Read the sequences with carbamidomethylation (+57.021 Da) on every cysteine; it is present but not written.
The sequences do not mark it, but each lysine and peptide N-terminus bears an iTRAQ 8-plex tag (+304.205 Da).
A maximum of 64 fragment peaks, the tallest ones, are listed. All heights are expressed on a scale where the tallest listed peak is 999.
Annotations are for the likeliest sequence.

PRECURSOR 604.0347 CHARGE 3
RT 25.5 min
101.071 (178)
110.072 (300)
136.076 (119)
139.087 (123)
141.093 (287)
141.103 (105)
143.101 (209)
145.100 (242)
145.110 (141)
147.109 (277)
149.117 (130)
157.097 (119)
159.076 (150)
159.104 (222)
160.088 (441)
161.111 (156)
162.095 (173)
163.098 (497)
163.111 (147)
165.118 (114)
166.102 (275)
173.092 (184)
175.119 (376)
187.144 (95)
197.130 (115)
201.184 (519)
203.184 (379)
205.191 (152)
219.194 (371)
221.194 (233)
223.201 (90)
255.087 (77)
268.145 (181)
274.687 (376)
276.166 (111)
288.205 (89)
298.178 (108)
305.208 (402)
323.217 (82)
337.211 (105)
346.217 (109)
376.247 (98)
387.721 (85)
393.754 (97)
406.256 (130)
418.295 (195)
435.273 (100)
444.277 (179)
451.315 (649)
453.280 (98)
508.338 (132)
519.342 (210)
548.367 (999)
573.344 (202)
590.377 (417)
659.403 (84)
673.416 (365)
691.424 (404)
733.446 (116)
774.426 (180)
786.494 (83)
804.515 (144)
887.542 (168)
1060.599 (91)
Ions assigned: 451.315 -> y1 +K; 548.367 -> y2 +P; 274.687 -> y2++; 733.446 -> y4 +GQ; 406.256 -> b1 +T; 519.342 -> b2 +L; 590.377 -> b3 +A; 691.424 -> b4 +T; 804.515 -> b5 +I; 659.403 -> y3-NH3; 673.416 -> b4-H2O; 786.494 -> b5-H2O; 887.542 -> b6-H2O; 101.071 -> immonium Q; 305.208 -> whole tag
Candidate: TLATITATGQPK
ID confidence: high
Modifications: only the fixed ones
Calculated monoisotopic mass: 1809.0821 Da
Precursor error: +0.1 ppm
Protein: Acetylornithine aminotransferase (argD, B0JV60)
Position in protein: 162-173
Organism: Microcystis aeruginosa
Neutral mass: 1809.082 Da

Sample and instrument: The sample comes from Microcystis aeruginosa. enzyme=trypsin. These are HCD spectra acquired on Q Exactive HF.